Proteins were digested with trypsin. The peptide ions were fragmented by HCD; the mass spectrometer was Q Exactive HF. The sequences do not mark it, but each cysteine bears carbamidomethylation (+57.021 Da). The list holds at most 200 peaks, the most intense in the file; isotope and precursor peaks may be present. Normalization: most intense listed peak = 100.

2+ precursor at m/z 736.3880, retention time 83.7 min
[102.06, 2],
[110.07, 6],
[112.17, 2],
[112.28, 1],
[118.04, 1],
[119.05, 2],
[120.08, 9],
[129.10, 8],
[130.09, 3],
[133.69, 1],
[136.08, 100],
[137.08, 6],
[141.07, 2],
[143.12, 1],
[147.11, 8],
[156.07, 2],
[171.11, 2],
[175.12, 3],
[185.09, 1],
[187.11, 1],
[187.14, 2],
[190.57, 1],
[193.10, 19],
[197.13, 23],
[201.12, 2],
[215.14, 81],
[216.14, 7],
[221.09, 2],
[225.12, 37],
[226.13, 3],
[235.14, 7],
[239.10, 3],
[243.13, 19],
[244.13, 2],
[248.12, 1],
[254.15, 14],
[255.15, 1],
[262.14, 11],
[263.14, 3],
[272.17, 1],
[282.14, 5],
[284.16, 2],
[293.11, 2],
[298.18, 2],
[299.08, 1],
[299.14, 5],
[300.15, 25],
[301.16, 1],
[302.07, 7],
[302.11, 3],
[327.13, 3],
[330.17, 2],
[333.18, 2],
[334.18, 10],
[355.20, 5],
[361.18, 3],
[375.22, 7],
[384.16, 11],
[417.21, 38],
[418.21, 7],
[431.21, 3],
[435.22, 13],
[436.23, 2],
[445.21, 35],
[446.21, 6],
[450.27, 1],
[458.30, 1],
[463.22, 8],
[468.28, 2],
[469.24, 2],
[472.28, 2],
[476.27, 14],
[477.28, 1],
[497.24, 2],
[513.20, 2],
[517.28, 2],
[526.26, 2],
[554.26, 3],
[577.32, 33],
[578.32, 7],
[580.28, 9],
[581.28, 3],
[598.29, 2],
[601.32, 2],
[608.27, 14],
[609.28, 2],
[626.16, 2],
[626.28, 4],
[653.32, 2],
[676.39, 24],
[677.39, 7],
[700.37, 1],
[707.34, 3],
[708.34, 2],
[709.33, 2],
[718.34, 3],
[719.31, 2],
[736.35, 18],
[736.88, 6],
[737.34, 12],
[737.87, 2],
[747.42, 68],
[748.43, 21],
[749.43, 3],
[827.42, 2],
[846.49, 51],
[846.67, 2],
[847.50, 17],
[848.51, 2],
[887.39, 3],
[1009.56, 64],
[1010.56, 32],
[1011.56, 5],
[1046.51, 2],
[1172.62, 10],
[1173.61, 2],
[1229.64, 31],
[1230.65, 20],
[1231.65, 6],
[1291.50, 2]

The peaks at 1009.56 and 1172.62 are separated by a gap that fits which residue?
Here the gap is 163.06, a match for tyrosine (Y) with its residue mass of 163.06.

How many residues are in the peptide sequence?
The peptide is 13 residues long.

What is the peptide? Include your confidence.
  ELGYYVAVTTLDK (0.99)

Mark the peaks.
102.06 -> a1; 129.10 -> y1-H2O; 130.09 -> y1-NH3; 136.08 -> immonium Y; 137.08 -> immonium Y isotope; 143.12 -> internal-LG-CO; 147.11 -> y1; 171.11 -> internal-LG; 193.10 -> internal-GY-CO; 201.12 -> internal-VT; 215.14 -> a2; 216.14 -> a2 isotope; 221.09 -> internal-GY; 225.12 -> b2-H2O; 226.13 -> b2-H2O isotope; 235.14 -> internal-YV-CO; 243.13 -> b2; 244.13 -> y2-H2O; 262.14 -> y2; 263.14 -> internal-YV; 282.14 -> b3-H2O; 299.14 -> internal-YY-CO; 300.15 -> b3; 301.16 -> b3 isotope; 327.13 -> internal-YY; 330.17 -> internal-TLD; 334.18 -> internal-LGY; 375.22 -> y3; 384.16 -> internal-GYY; 431.21 -> internal-TTLD; 435.22 -> a4; 436.23 -> a4 isotope; 445.21 -> b4-H2O; 446.21 -> b4-H2O isotope; 463.22 -> b4; 476.27 -> y4; 477.28 -> y4 isotope; 497.24 -> internal-LGYY; 577.32 -> y5; 578.32 -> y5 isotope; 598.29 -> a5; 608.27 -> b5-H2O; 609.28 -> b5-H2O isotope; 626.28 -> b5; 676.39 -> y6; 677.39 -> y6 isotope; 707.34 -> b6-H2O; 708.34 -> b6-H2O isotope; 747.42 -> y7; 748.43 -> y7 isotope; 749.43 -> y7 2nd isotope; 846.49 -> y8; 847.50 -> y8 isotope; 848.51 -> y8 2nd isotope; 1009.56 -> y9; 1010.56 -> y9 isotope; 1011.56 -> y9 2nd isotope; 1172.62 -> y10; 1173.61 -> y10 isotope; 1229.64 -> y11; 1230.65 -> y11 isotope; 1231.65 -> y11 2nd isotope

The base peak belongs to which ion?
The peak at m/z 136.08 is immonium Y: the immonium ion of tyrosine.

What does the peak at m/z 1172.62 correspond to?
m/z 1172.62 is labelled y10, which refers to the last 10 residues (YYVAVTTLDK), charge 1+.